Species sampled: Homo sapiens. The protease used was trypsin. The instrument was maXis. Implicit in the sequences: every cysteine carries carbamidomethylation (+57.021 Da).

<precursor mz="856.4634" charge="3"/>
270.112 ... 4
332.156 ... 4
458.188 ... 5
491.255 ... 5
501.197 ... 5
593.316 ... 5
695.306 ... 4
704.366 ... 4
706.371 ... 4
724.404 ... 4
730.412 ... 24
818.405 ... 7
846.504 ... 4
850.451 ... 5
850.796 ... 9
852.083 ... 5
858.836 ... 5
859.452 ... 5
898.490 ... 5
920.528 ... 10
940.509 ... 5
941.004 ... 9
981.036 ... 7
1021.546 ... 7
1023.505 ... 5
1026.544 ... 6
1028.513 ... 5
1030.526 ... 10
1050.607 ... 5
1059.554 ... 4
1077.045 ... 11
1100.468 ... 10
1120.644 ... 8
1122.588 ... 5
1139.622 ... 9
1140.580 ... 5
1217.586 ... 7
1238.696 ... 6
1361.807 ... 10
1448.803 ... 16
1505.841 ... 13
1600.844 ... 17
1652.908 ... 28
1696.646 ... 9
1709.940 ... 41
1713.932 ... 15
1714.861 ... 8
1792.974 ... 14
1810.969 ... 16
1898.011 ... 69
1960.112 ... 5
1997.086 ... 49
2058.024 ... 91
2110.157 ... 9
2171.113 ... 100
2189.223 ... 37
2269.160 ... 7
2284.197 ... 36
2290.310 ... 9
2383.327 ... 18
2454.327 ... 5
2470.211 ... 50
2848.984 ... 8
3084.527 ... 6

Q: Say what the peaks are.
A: 920.528 (y8); 1120.644 (y10 +TV); 1361.807 (y13 +GLA); 1448.803 (y14 +S); 1505.841 (y15 +G); 1652.908 (y16 +F); 1709.940 (y17 +G); 1810.969 (y18 +T); 1898.011 (y19 +S); 1997.086 (y20 +V); 2110.157 (y21 +I); 458.188 (b4); 2284.197 (b23); 1792.974 (y18-18); 940.509 (y19-18(2+)); 941.004 (y19-17(2+)); 850.451 (p-18(3+))

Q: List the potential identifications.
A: {"NDDLIVSTGFGSGLATVHVTTVVHK": "good"}

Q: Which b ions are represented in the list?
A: b4 and b23.

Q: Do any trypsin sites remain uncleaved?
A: Count: 0.

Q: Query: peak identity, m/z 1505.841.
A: The peak at m/z 1505.841 is y15: the last 15 residues (GSGLATVHVTTVVHK), charge 1+.

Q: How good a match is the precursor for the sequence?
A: Taking 856.4536 as the calculated m/z, the error equals +11.4 ppm.